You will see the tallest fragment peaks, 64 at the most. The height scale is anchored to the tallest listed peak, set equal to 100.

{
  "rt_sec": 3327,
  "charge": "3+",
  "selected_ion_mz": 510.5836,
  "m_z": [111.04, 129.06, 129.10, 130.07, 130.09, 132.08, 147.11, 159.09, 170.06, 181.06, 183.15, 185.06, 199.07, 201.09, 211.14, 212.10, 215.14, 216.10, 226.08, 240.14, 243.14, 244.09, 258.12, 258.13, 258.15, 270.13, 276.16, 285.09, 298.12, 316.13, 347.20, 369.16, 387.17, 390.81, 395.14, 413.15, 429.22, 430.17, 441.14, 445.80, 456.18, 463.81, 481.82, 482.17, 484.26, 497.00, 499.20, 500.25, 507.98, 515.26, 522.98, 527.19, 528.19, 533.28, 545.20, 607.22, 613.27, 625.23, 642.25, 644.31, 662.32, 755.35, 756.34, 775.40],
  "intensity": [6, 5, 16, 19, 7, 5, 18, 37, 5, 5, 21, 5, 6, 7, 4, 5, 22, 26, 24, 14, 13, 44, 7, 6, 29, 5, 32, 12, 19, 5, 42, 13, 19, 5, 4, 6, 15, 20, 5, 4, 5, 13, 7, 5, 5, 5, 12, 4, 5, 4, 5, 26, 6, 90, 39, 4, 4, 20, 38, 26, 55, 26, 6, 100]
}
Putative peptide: NEWDPIIEWAEK (confidence 99%)
Formula: C71H100N16O22 | Calculated mass: 1528.7198 Da | Precursor mass error: +6.0 ppm | Explained intensity: 82% | From protein: ATP synthase mitochondrial F1 complex assembly factor 2 (ATPAF2, Q8N5M1) | Position in protein: 156-167 | Neutral mass: 1528.729 Da
Marked peaks:
129.10 y_1-H2O
130.09 y_1-NH3
147.11 y_1
159.09 immonium W
183.15 PI-CO internal
201.09 AE internal
211.14 PI internal
215.14 IE-CO internal
216.10 a_2
226.08 b_2-H2O
243.14 IE internal
244.09 b_2
258.12 WA internal
258.15 y_2-H2O
276.16 y_2
298.12 EW-H2O internal
316.13 EW internal
347.20 y_3
369.16 EWA-H2O internal
387.17 EWA internal
413.15 b_3-NH3
429.22 IEW internal
430.17 b_3
500.25 IEWA internal
515.26 y_4-H2O
527.19 b_4-H2O
533.28 y_4
545.20 b_4
625.23 b_5-NH3
642.25 b_5
644.31 y_5-H2O
662.32 y_5
755.35 b_6
775.40 y_6

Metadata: The sample material stems from Homo sapiens. The protein sample was treated with trypsin for digestion. Fragmentation method: HCD.